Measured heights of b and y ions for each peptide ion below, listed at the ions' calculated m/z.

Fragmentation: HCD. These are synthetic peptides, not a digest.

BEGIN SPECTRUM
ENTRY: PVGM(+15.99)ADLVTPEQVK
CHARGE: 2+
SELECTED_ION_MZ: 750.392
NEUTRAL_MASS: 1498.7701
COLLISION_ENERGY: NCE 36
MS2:
	(147.113,17) y(1)
	(197.128,30) b(2)
	(246.181,15) y(2)
	(254.150,33) b(3)
	(374.240,13) y(3)
	(401.185,21) b(4)
	(472.222,11) b(5)
	(503.282,6) y(4)
	(587.249,20) b(6)
	(600.335,100) y(5)
	(700.333,10) b(7)
	(701.383,51) y(6)
	(799.402,10) b(8)
	(800.451,18) y(7)
	(900.450,8) b(9)
	(913.535,15) y(8)
	(1028.562,14) y(9)
	(1099.599,13) y(10)
	(1303.656,6) y(12)
END SPECTRUM

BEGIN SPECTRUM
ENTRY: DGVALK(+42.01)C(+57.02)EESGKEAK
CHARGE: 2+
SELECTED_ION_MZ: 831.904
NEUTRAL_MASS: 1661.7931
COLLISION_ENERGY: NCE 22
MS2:
	(147.113,9) y(1)
	(218.150,30) y(2)
	(272.124,22) b(3)
	(343.161,28) b(4)
	(347.193,11) y(3)
	(456.245,20) b(5)
	(532.309,4) y(5)
	(604.285,10) y(10)++
	(619.341,19) y(6)
	(626.351,25) b(6)
	(660.827,37) y(11)++
	(696.345,85) y(12)++
	(723.332,10) b(13)++
	(745.880,4) y(13)++
	(748.384,14) y(7)
	(758.851,12) b(14)++
	(774.390,100) y(14)++
	(786.381,5) b(7)
	(877.426,14) y(8)
	(915.424,9) b(8)
	(1037.457,53) y(9)
	(1044.467,9) b(9)
	(1207.562,57) y(10)
	(1316.615,10) b(12)
	(1320.646,21) y(11)
	(1391.683,12) y(12)
	(1445.658,27) b(13)
	(1516.695,12) b(14)
END SPECTRUM

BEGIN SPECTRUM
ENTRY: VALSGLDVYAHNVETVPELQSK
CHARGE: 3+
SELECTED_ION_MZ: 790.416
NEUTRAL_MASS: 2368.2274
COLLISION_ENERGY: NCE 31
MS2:
	(147.113,3) y(1)
	(171.113,63) b(2)
	(234.145,15) y(2)
	(284.197,13) b(3)
	(351.195,7) y(6)++
	(362.203,12) y(3)
	(371.229,6) b(4)
	(428.250,5) b(5)
	(475.287,16) y(4)
	(541.334,1) b(6)
	(604.330,4) y(5)
	(620.820,1) b(12)++
	(656.361,4) b(7)
	(670.354,2) b(13)++
	(690.859,11) y(12)++
	(701.383,100) y(6)
	(726.378,4) y(13)++
	(800.451,8) y(7)
	(807.910,9) y(14)++
	(857.444,7) y(15)++
	(901.499,12) y(8)
	(914.957,11) y(16)++
	(971.499,6) y(17)++
	(1000.010,16) y(18)++
	(1030.542,14) y(9)
	(1043.526,30) y(19)++
	(1100.068,12) y(20)++
	(1126.589,1) b(11)
	(1129.610,9) y(10)
	(1135.587,7) y(21)++
	(1240.632,2) b(12)
	(1243.653,11) y(11)
	(1380.712,10) y(12)
	(1451.749,5) y(13)
	(1569.791,2) b(15)
	(1614.812,4) y(14)
END SPECTRUM

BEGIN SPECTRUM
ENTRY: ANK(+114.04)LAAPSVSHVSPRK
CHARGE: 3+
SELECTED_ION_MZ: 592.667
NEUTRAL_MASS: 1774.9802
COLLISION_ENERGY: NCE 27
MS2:
	(147.113,5) y(1)
	(186.087,6) b(2)
	(362.217,5) y(6)++
	(400.267,3) y(3)
	(405.733,4) y(7)++
	(428.225,28) b(3)
	(455.267,3) y(8)++
	(487.299,11) y(4)
	(541.309,14) b(4)
	(547.309,50) y(10)++
	(582.828,34) y(11)++
	(586.367,9) y(5)
	(612.346,7) b(5)
	(618.346,100) y(12)++
	(674.888,71) y(13)++
	(683.383,6) b(6)
	(723.426,3) y(6)
	(795.957,16) y(14)++
	(810.458,9) y(7)
	(966.537,2) b(9)
	(1093.611,4) y(10)
END SPECTRUM

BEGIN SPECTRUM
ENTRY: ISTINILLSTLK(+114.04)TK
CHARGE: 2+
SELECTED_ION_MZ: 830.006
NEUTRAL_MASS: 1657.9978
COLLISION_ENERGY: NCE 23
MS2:
	(147.113,9) y(1)
	(248.160,20) y(2)
	(302.171,8) b(3)
	(415.255,11) b(4)
	(490.298,25) y(3)
	(529.298,18) b(5)
	(603.382,10) y(4)
	(642.382,42) b(6)
	(679.424,13) y(11)++
	(704.430,33) y(5)
	(729.948,21) y(12)++
	(755.466,28) b(7)
	(773.464,19) y(13)++
	(791.462,97) y(6)
	(868.550,25) b(8)
	(904.546,75) y(7)
	(955.582,9) b(9)
	(1017.630,100) y(8)
	(1130.714,25) y(9)
	(1244.757,62) y(10)
	(1357.841,6) y(11)
	(1411.852,13) b(12)
END SPECTRUM

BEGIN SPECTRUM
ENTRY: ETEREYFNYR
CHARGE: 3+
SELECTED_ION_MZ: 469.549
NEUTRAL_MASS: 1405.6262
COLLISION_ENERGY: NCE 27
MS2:
	(175.119,11) y(1)
	(226.616,1) y(3)++
	(231.098,2) b(2)
	(300.150,10) y(4)++
	(338.182,31) y(2)
	(381.682,6) y(5)++
	(452.225,100) y(3)
	(516.241,3) b(4)
	(524.254,17) y(7)++
	(588.775,29) y(8)++
	(599.294,81) y(4)
	(639.299,19) y(9)++
	(645.284,3) b(5)
	(762.357,12) y(5)
	(808.347,3) b(6)
	(891.400,2) y(6)
END SPECTRUM

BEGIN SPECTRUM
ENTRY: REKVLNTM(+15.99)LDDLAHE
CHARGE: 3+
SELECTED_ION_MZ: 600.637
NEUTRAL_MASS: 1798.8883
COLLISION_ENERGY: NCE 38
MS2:
	(148.060,6) y(1)
	(257.161,2) b(4)++
	(285.119,100) y(2)
	(286.151,6) b(2)
	(313.703,3) b(5)++
	(356.156,24) y(3)
	(370.724,4) b(6)++
	(414.246,13) b(3)
	(421.248,3) b(7)++
	(469.241,11) y(4)
	(494.766,3) b(8)++
	(513.314,15) b(4)
	(551.308,2) b(9)++
	(584.267,11) y(5)
	(608.821,4) b(10)++
	(626.398,17) b(5)
	(666.335,17) b(11)++
	(699.294,19) y(6)
	(740.441,20) b(6)
	(812.378,18) y(7)
	(841.489,4) b(7)
	(959.414,3) y(8)
	(988.524,1) b(8)
	(1060.462,2) y(9)
END SPECTRUM

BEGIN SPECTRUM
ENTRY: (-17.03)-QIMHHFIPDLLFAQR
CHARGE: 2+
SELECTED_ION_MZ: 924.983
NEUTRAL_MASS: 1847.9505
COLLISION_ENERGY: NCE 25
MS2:
	(175.119,8) y(1)
	(303.178,3) y(2)
	(374.215,5) y(3)
	(493.223,34) b(4)
	(521.283,7) y(4)
	(630.282,45) b(5)
	(634.367,4) y(5)
	(678.875,15) y(11)++
	(747.451,30) y(6)
	(777.350,40) b(6)
	(812.924,5) y(13)++
	(862.478,8) y(7)
	(890.434,69) b(7)
	(959.531,100) y(8)
	(1072.615,30) y(9)
	(1102.514,12) b(9)
	(1215.598,2) b(10)
	(1219.683,36) y(10)
	(1356.742,18) y(11)
	(1674.846,1) b(14)
END SPECTRUM

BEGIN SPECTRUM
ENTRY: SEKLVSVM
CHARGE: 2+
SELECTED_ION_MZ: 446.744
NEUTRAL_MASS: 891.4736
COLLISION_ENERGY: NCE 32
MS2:
	(150.058,100) y(1)
	(217.082,7) b(2)
	(249.127,9) y(2)
	(345.177,8) b(3)
	(458.261,17) b(4)
	(557.329,10) b(5)
	(644.361,21) b(6)
	(676.406,5) y(6)
	(743.430,4) b(7)
END SPECTRUM

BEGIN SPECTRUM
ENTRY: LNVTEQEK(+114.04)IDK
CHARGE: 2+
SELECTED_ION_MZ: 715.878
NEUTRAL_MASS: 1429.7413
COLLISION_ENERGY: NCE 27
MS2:
	(147.113,7) y(1)
	(228.134,88) b(2)
	(262.140,16) y(2)
	(327.203,21) b(3)
	(375.224,10) y(3)
	(428.250,9) b(4)
	(502.256,2) y(7)++
	(552.780,8) y(8)++
	(557.293,4) b(5)
	(602.314,22) y(9)++
	(617.362,12) y(4)
	(659.336,14) y(10)++
	(685.352,3) b(6)
	(746.404,15) y(5)
	(814.394,3) b(7)
	(874.463,27) y(6)
	(1003.505,47) y(7)
	(1056.532,6) b(8)
	(1104.553,100) y(8)
	(1169.616,5) b(9)
	(1203.622,38) y(9)
	(1284.643,4) b(10)
	(1317.664,5) y(10)
END SPECTRUM

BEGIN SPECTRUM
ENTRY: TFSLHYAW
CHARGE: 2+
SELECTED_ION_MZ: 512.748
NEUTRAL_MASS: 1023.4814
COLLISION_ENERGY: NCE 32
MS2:
	(205.097,100) y(1)
	(249.123,61) b(2)
	(276.134,26) y(2)
	(336.155,8) b(3)
	(439.198,6) y(3)
	(576.257,65) y(4)
	(586.298,36) b(5)
	(689.341,12) y(5)
	(749.362,19) b(6)
	(776.373,100) y(6)
	(820.399,24) b(7)
	(923.441,20) y(7)
END SPECTRUM